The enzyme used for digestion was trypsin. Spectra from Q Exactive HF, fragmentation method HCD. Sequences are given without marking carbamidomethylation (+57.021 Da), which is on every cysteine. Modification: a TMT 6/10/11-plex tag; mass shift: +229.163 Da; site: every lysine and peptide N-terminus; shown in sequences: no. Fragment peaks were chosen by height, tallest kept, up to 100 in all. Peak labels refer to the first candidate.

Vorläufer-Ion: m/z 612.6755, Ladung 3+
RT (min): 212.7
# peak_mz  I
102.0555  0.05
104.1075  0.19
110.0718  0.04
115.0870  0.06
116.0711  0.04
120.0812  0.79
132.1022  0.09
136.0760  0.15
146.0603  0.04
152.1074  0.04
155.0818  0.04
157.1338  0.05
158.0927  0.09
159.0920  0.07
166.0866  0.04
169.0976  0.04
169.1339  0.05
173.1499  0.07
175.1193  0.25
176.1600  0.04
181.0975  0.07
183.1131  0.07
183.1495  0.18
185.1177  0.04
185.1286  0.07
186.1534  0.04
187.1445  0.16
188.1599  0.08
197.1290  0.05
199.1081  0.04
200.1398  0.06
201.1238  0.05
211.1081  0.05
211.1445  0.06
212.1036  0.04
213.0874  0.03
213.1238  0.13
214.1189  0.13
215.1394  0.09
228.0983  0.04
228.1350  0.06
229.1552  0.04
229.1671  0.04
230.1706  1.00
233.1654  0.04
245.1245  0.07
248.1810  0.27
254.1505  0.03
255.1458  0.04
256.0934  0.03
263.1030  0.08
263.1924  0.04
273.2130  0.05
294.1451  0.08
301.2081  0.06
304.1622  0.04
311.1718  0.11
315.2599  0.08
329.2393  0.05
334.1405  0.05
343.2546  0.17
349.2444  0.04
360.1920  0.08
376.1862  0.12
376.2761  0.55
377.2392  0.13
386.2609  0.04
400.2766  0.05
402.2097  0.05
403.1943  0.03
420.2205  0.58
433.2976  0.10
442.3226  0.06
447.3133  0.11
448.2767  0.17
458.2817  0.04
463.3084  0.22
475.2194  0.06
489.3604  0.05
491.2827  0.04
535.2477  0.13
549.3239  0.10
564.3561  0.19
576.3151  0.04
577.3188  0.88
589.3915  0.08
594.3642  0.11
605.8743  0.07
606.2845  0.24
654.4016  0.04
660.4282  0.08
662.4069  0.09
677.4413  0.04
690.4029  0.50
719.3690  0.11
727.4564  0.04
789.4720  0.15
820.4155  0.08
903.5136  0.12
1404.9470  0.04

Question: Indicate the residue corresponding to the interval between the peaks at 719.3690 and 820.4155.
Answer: The interval measures 101.0465 and matches threonine (T), residue mass 101.0477.

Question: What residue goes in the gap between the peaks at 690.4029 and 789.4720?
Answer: Difference 99.0691, in line with valine (V) (residue mass 99.0684).

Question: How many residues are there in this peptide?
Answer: 15 residues in total.

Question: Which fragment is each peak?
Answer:
  102.06 imm(E)
  120.08 imm(F)
  158.09 y1-NH3
  175.12 y1
  230.17 tag ion
  245.12 y2-NH3
  349.24 a1
  360.19 y7++
  377.24 b1
  402.21 y4-H2O
  403.19 y4-NH3
  420.22 y4
  448.28 b2
  535.25 y5
  549.32 a3
  577.32 b3
  606.28 y6
  662.41 a4
  690.40 b4
  719.37 y7
  789.47 b5
  820.42 y8
  903.51 b6

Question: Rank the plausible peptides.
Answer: FAEIVNLTLADGTSR - 99%

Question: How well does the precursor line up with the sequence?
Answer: Theory gives m/z 612.6737; the error is then +3.0 ppm.

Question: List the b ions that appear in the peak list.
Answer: b1, b2, b3, b4, b5 and b6.